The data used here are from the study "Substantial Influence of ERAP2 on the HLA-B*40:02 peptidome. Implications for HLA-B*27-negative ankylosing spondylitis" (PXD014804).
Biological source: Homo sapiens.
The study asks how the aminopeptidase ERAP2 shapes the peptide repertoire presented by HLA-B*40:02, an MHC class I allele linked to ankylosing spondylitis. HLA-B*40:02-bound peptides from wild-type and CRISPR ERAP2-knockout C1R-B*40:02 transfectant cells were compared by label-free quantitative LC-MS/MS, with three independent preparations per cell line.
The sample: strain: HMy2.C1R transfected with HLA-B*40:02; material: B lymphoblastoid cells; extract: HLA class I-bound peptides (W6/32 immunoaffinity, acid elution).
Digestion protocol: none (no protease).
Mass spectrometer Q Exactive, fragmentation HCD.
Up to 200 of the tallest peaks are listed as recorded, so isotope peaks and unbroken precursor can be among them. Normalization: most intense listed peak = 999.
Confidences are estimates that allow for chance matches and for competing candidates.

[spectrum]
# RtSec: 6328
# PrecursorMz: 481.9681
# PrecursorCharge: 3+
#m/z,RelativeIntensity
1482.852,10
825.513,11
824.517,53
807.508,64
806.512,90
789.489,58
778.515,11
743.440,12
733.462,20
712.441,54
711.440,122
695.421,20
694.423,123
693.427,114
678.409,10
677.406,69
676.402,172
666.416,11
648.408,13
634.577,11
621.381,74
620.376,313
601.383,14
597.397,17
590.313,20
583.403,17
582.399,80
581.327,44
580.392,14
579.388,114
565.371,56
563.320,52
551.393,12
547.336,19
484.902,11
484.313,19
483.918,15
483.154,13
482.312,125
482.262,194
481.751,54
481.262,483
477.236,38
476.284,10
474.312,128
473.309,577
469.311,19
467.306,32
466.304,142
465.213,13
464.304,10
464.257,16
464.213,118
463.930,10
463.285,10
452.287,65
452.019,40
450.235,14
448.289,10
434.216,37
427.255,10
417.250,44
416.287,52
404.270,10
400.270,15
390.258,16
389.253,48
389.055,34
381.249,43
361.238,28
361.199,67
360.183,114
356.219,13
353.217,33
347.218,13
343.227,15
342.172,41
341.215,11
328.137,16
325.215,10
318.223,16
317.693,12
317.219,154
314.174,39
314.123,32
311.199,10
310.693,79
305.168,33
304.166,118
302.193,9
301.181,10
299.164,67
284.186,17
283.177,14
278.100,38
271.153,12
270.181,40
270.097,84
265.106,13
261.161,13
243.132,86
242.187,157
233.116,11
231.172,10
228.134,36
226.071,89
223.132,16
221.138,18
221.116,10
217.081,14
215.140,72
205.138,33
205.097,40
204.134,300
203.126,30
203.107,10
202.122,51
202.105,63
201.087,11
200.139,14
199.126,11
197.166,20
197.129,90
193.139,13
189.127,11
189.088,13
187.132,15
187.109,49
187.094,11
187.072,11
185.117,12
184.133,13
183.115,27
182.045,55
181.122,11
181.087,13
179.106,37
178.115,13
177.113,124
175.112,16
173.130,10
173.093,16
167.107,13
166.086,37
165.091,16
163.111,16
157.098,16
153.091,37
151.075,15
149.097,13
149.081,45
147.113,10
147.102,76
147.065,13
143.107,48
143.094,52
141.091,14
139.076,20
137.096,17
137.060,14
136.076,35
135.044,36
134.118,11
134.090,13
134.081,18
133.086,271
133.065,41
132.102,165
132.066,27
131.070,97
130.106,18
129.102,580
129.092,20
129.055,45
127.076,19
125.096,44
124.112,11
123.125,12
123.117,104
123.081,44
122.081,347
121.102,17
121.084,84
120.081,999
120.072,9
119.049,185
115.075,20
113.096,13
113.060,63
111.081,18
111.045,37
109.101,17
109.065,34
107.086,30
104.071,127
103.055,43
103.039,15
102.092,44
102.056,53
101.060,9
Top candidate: EIKILNIFGVIKG (99%)
Chemical formula: C69H118N16O17 | Precursor error: -2.5 ppm | Share of listed intensity explained: 46% | Backbone bonds with an ion: 9 of 12 | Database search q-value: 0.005 | Observed mass: 1442.882 Da | Residues the ladder does not order: E1-I2, K3-I4, K12-G13
Interpreted peaks: 204.134 [y2] | 317.219 [y3] | 416.287 [y4] | 473.309 [y5] | 620.376 [y6] | 310.693 [y6^2] | 733.462 [y7] | 601.383 [y11^2] | 243.132 [b2] | 484.313 [b4] | 597.397 [b5] | 711.440 [b6] | 824.517 [b7] | 187.109 [y2-NH3] | 353.217 [b3-H2O] | 177.113 [b3-H2O^2] | 466.304 [b4-H2O] | 579.388 [b5-H2O] | 693.427 [b6-H2O] | 347.218 [b6-H2O^2] | 806.512 [b7-H2O] | 102.056 [a1] | 215.140 [a2] | 129.102 [internal GV-CO] | 157.098 [internal GV] | 200.139 [internal LN-CO] | 205.097 [internal FG] | 228.134 [internal LN] | 242.187 [internal IK] | 261.161 [internal IF] | 270.181 [internal GVI] | 304.166 [internal FGV] | 417.250 [internal IFGV] | 469.311 [internal KILN] | 120.081 [imm(F)] | 121.084 [imm(F) 13C] | 130.106 [internal GV-CO 13C] | 205.138 [y2 13C] | 305.168 [internal FGV 13C] | 318.223 [y3 13C] | 467.306 [b4-H2O 13C] | 474.312 [y5 13C] | 580.392 [b5-H2O 13C] | 621.381 [y6 13C] | 712.441 [b6 13C] | 807.508 [b7-H2O 13C]